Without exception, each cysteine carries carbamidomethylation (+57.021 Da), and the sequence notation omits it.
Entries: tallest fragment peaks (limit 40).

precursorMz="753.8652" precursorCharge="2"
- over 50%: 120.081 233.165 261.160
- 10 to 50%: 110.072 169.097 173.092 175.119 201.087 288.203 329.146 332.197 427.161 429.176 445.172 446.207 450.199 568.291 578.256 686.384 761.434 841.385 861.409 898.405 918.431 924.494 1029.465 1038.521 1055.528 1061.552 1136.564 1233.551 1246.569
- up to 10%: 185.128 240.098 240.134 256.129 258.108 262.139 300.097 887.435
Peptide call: FLAEQGPSVNW(ox)DK
Conf.: 0.75
Interpreted peaks: 120.081 [Imm-F], 173.092 [int AE-28], 185.128 [int LA], 201.087 [int AE], 233.165 [a(2)], 240.098 [int EQ-18], 258.108 [int EQ], 261.160 [b(2)], 262.139 [y(2)], 329.146 [int AEQ], 332.197 [b(3)], 446.207 [y(3)-18], 578.256 [y(4)], 861.409 [y(7)], 918.431 [y(8)], 1029.465 [y(9)-17], 1246.569 [y(11)]

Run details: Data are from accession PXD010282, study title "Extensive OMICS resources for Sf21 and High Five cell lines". Organisms in this study: Spodoptera frugiperda and Trichoplusia ni. Conditions of this sample: strain: Sf21; material: cells; extract: tryptic peptides, high pH reversed-phase prefractionated; method: MaxQuant Andromeda peak list, HCD FTMS. Enzymatic digestion was performed using trypsin. The peak lists were processed by MaxQuant, which moves fragments of known charge to their 1+ m/z.